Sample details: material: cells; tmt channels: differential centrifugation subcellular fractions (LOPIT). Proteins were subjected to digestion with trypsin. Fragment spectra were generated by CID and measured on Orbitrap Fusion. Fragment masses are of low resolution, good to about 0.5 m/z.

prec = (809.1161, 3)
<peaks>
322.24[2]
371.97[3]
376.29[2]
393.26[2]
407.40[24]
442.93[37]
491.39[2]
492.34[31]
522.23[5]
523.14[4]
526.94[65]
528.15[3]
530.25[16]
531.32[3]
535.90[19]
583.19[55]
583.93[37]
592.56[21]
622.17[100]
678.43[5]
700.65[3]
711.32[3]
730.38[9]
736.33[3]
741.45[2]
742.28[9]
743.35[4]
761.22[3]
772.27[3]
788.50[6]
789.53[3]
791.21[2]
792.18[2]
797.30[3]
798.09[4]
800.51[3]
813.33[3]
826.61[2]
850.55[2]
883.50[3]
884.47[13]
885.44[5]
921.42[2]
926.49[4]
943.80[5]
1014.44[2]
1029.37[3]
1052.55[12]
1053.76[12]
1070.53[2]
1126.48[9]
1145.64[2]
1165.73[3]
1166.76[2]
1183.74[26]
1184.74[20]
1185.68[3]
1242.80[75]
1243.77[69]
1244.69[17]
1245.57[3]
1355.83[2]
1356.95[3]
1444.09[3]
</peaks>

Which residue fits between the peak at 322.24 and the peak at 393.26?
Subtraction gives 71.02, which matches the residue mass of alanine (A) (71.04).

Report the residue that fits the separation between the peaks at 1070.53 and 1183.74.
A difference of 113.21 is observed; it matches leucine or isoleucine (L/I), residue mass 113.08.

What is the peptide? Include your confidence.
(+229.16)-GTAAPDAAVSLPPQLATLEAFR
Certainty: 0.99

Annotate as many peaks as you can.
* 322.24 = y2
* 376.29 = y3-NH3
* 393.26 = y3
* 407.40 = b7^2
* 442.93 = b8^2
* 492.34 = b9^2
* 522.23 = y4
* 530.25 = b4
* 531.32 = b4 13C
* 535.90 = b10^2
* 583.19 = b11-H2O^2
* 592.56 = b11^2
* 622.17 = y11^2
* 678.43 = y12^2
* 736.33 = y6
* 742.28 = b6
* 743.35 = b6 13C
* 813.33 = b7
* 884.47 = b8
* 885.44 = b8 13C
* 1052.55 = b20^2 or b10-H2O
* 1070.53 = b10
* 1126.48 = b21^2
* 1145.64 = y10
* 1165.73 = b11-H2O
* 1166.76 = b11-H2O 13C
* 1183.74 = b11
* 1184.74 = b11 13C
* 1242.80 = y11
* 1243.77 = y11 13C
* 1355.83 = y12

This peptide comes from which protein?
Uncharacterized protein (PAPYR_4159, A0ABQ8UP12), residues 57 to 78.